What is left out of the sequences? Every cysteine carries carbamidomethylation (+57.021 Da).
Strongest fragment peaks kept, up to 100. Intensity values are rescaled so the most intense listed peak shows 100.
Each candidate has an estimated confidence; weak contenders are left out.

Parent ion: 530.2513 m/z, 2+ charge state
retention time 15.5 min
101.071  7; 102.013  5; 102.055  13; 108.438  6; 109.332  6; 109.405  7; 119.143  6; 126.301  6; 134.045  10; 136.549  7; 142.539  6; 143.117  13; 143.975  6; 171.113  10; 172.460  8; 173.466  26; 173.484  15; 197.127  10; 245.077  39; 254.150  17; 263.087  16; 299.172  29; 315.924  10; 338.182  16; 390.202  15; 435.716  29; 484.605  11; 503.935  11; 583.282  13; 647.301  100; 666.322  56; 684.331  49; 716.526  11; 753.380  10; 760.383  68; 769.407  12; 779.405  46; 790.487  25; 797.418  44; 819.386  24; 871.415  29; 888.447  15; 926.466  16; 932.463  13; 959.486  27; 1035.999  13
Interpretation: TVHSGTTLED (prob. 99%)
Modified residues: none | Formula: C43H70N12O19 | Error: +0.0 ppm | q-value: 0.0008 | From protein: Copper chaperone Atx1 (atx1, B6K3P1) | Neutral mass: 1058.488 Da | Residues the ladder does not order: T1-H3, S4-T6
Assignments: 102.055 immonium E, 134.045 y1, 245.077 y2-H2O, 263.087 y2, 338.182 b3, 390.202 b8-H2O^2, 583.282 b6, 666.322 b7-H2O, 684.331 b7, 779.405 b8-H2O, 797.418 b8, 926.466 b9
Another precursor seems to contribute: VAQLGEANEK [z=2] - 171.113 b2, 299.172 b3, 647.301 y6, 760.383 y7, 888.447 y8

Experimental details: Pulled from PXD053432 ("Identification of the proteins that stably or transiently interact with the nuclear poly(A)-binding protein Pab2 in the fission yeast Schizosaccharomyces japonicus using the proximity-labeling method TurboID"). Sampled organism(s): Schizosaccharomyces japonicus. Proteins were cut into peptides with trypsin. Setup: Orbitrap Fusion, HCD.